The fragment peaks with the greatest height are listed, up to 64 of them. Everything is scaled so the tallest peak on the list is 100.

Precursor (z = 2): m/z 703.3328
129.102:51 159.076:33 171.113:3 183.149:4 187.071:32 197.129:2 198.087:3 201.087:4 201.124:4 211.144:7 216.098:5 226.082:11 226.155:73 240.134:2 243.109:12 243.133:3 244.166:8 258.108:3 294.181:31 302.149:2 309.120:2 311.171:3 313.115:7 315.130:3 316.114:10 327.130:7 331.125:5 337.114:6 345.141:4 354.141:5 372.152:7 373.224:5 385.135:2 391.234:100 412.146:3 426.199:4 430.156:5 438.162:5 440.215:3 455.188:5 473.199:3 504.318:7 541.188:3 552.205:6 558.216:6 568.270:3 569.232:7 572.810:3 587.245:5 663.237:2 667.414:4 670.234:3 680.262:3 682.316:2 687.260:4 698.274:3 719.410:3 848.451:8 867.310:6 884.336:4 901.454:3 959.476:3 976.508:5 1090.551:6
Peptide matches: {"DAENQENTIPKF": "firm, 99%"}
Monoisotopic mass: 1404.6521 Da; Mass error: -0.8 ppm; Share of listed intensity explained: 70%; Bond coverage: 8 of 11; Protein: Vitellogenin-6 (vit-6, P18948); Residues: 1492-1503; Species: Caenorhabditis elegans; Measured neutral mass: 1404.651 Da
Assigned peaks:
a2: 159.076
internal IP-CO: 183.149
b2: 187.071
internal NT-H2O: 198.087
internal AE: 201.087
internal IP: 211.144
internal NT: 216.098
internal PK: 226.155
internal NQ: 243.109
internal QE: 258.108
y2: 294.181
internal AEN: 315.130
b3: 316.114
internal ENT-H2O: 327.130
internal ENT: 345.141
internal ENQ-H2O: 354.141
internal ENQ: 372.152
y3-H2O: 373.224
y3: 391.234
b4-H2O: 412.146
b4: 430.156
internal QENT: 473.199
y4: 504.318
b5-NH3: 541.188
b5: 558.216
b6-NH3: 670.234
b6: 687.260
y6: 719.410
y7: 848.451
b8-H2O: 884.336
y8-NH3: 959.476
y8: 976.508
y9: 1090.551

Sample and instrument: The sample derives from Caenorhabditis elegans. Recorded for this sample: strain: syp-4::ha(ie29); gfp::cosa-1(meIs8); genotype: HA-tagged SYP-4, GFP-tagged COSA-1; material: meiotic nuclei from germline; time: young adult (48 hours after L1); medium: peptone-enriched nematode growth medium with E. coli OP50; treatment: bait: anti-HA antibody (SYP-4::HA); extract: anti-HA immunoprecipitation, in-gel digestion. Digestion of the proteins employed chymotrypsin.